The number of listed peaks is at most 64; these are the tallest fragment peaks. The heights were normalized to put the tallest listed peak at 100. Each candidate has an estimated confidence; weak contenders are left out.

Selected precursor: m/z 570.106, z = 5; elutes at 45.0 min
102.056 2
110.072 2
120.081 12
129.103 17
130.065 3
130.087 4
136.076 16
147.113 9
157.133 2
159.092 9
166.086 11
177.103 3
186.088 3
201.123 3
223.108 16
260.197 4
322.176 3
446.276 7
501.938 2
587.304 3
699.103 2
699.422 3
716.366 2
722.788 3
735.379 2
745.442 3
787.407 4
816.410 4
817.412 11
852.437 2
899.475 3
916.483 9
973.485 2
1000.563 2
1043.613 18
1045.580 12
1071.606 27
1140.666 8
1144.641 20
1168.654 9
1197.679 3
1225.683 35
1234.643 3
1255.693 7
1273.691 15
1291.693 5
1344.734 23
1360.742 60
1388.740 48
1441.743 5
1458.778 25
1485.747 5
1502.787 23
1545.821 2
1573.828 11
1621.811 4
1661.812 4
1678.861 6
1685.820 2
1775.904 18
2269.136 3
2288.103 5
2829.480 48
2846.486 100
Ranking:
  RELPGRKYAPGYNAEVGDKWIWLK: almost certain, 99%
Modifications: none | Elemental formula: C133H200N36O34 | Monoisotopic mass: 2845.5028 Da | Intensity explained: 63% | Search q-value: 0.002 | Protein's organism: Mus musculus | Measured neutral mass: 2845.494 Da
Interpreted peaks: {"E immonium": 102.056, "y1-H2O": 129.103, "y1-NH3": 130.087, "Y immonium": 136.076, "y1": 147.113, "W immonium": 159.092, "int. NA": 186.088, "y2": 260.197, "y3": 446.276, "y5": 745.442, "b14++": 787.407, "b8": 1000.563, "a9": 1043.613, "y8": 1045.580, "b9": 1071.606, "a10": 1140.666, "y9": 1144.641, "b10": 1168.654, "a11": 1197.679, "b11": 1225.683, "y10-H2O": 1255.693, "y10": 1273.691, "y11": 1344.734, "a12": 1360.742, "b12": 1388.740, "y12-NH3": 1441.743, "y12": 1458.778, "b13-NH3": 1485.747, "b13": 1502.787, "a14": 1545.821, "b14": 1573.828, "y14-NH3": 1661.812, "y14": 1678.861, "b15-NH3": 1685.820, "y15": 1775.904}

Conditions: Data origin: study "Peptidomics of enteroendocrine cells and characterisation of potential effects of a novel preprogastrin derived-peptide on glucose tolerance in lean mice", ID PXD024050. Species of origin: Mus musculus. Enzyme: none (no digestion step). Acquisition instrument: Q Exactive.